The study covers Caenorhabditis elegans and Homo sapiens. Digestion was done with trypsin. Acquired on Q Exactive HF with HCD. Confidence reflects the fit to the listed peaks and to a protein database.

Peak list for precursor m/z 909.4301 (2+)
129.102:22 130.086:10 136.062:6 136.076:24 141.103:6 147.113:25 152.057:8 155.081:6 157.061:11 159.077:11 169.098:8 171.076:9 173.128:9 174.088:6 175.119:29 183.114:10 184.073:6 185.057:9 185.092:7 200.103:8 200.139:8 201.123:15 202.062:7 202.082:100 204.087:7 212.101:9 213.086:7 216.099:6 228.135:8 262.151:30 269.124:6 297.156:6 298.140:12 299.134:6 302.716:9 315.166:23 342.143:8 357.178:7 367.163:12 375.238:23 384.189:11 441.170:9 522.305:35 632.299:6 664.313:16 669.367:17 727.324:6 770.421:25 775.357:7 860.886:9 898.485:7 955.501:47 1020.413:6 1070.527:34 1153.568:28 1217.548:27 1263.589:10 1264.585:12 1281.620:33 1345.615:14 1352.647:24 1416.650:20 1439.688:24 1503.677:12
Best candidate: SNLSAQM(+15.99)DGQTFFLSR
Estimated confidence: secure, 99%
Formula: C77H120N22O27S
Theoretical neutral mass: 1816.8414 Da
Intensity explained: 68%
Bonds covered: 14 of 15
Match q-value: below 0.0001
Species: Caenorhabditis elegans
Residues whose order the peaks leave open: S1-N2
Peak labels: int SA at 159.077, int LS-CO at 173.128, a2 at 174.088, y1 at 175.119, int LS-H2O at 183.114, b2-H2O at 184.073, b2-NH3 at 185.057, int AQ at 200.103, int NL-CO at 200.139, int LS at 201.123, b2 at 202.082, int NL at 228.135, y2 at 262.151, b3-H2O at 297.156, b3-NH3 at 298.140, b3 at 315.166, y3 at 375.238, b4-H2O at 384.189, y4 at 522.305, y11-H2O 2+ at 664.313, y5 at 669.367, y6 at 770.421, y7 at 898.485, y8 at 955.501, y9 at 1070.527, y10-CH4SO at 1153.568, y10 at 1217.548, y11-CH4SO at 1281.620, y11 at 1345.615, y12 at 1416.650, y13-CH4SO at 1439.688, y13 at 1503.677